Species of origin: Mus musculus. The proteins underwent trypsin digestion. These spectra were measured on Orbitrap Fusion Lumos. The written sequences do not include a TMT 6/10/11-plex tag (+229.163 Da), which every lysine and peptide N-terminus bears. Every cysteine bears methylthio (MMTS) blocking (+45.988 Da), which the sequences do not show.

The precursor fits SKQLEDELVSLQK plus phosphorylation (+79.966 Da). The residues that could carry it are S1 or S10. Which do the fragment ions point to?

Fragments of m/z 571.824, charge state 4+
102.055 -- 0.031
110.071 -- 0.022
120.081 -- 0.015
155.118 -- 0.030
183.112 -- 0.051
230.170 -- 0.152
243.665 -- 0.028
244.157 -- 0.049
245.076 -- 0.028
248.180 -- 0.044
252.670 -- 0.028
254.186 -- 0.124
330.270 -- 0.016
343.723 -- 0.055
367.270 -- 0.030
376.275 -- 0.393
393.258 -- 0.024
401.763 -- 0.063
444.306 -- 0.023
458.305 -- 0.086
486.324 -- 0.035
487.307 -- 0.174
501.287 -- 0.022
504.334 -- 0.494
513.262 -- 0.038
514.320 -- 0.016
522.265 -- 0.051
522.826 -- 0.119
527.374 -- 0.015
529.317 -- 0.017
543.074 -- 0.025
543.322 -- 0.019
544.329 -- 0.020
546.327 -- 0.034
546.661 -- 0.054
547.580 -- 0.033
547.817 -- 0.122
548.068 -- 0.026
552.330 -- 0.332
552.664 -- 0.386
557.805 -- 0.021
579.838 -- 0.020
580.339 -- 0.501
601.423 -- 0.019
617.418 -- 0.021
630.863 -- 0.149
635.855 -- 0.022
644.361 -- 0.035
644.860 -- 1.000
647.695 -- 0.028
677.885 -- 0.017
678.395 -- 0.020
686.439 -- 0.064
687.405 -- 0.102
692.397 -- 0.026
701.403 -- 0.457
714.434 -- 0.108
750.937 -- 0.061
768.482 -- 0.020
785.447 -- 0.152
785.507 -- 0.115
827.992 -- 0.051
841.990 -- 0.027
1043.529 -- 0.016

Evidence: b6++ at 580.339, b7++ at 644.860 and b8++ at 701.403. Fits S10. Does not fit S1. It is on S10, making the peptide SKQLEDELVS(ph)LQK.

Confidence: 99%
Ion assignments:
ion	m/z
y1 +K	376.275
y2 +Q	504.334
y2++	252.670
y3 +L	617.418
b3++ +SKQ	401.763
b4++ +L	458.305
b5++ +E	522.826
b6++ +D	580.339
b7++ +E	644.860
b8++ +L	701.403
b9++ +V	750.937
y2-H2O	486.324
y2-NH3	487.307
y2-NH3++	244.157
y4-H3PO4	686.439
y4-H3PO4++	343.723
y5-H3PO4++	393.258
b7-H2O++	635.855
b8-H2O++	692.397
b10-H3PO4++	785.447
b11-H3PO4++	841.990
int(ED)	245.076
E immonium	102.055
whole tag	230.170